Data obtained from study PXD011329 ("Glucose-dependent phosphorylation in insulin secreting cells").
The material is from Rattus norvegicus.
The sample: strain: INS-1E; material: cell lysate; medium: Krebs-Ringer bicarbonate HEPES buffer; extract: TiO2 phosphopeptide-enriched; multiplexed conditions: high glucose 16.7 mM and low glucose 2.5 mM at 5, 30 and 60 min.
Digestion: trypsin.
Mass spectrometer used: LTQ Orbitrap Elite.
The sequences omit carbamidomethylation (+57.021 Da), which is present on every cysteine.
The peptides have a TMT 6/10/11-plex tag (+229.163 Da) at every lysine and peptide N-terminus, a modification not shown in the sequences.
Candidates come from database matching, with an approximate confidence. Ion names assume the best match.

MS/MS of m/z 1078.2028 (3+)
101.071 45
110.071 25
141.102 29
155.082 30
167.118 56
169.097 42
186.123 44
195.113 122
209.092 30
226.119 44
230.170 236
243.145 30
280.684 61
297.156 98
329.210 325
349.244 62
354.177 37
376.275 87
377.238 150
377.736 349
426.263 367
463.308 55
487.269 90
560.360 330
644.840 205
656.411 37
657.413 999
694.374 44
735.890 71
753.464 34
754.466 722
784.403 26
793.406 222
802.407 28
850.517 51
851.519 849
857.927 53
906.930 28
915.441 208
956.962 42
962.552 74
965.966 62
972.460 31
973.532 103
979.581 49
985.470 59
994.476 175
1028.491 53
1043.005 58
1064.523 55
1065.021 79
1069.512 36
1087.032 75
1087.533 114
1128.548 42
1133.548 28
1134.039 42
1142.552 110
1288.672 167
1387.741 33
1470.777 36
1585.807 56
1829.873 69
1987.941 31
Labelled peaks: {"y1": 376.28, "y2": 463.31, "y3": 560.36, "y3^2": 280.68, "y4": 657.41, "y4^2": 329.21, "y5": 754.47, "y5^2": 377.74, "y6": 851.52, "y6^2": 426.26, "y7": 979.58, "b1": 377.24, "b6": 973.53, "b6^2": 487.27, "b9": 1288.67, "b9^2": 644.84, "b10": 1387.74, "b10^2": 694.37, "y7-NH3": 962.55, "b11-H3PO4": 1470.78, "b11-H3PO4^2": 735.89, "b12-H3PO4": 1585.81, "b12-H3PO4^2": 793.41, "b13-H3PO4^2": 857.93, "b14-H3PO4": 1829.87, "b14-H3PO4^2": 915.44, "b15-H3PO4^2": 965.97, "b16-H3PO4": 1987.94, "b16-H3PO4^2": 994.48, "b17-H3PO4^2": 1043.01, "b19-H3PO4^2": 1142.55, "a1": 349.24, "int. PA-CO": 141.10, "int. GP": 155.08, "int. PP-CO": 167.12, "int. PA": 169.10, "int. PP": 195.11, "int. QP": 226.12, "int. PAQ": 297.16, "int. GPAQ": 354.18, "imm. Q": 101.07, "tag ion": 230.17}
Best match: FPVREDLSDVT[+79.9663]DEDTGPAQPPPPSK
Confidence: 0.99
Chemical formula: C133[13C]8H221N32[15N]2O50P | Explained intensity: 88% | Measured neutral mass: 3231.587 Da | Order not fixed by the main ion series: P2-D6, L7-D9, T11-A18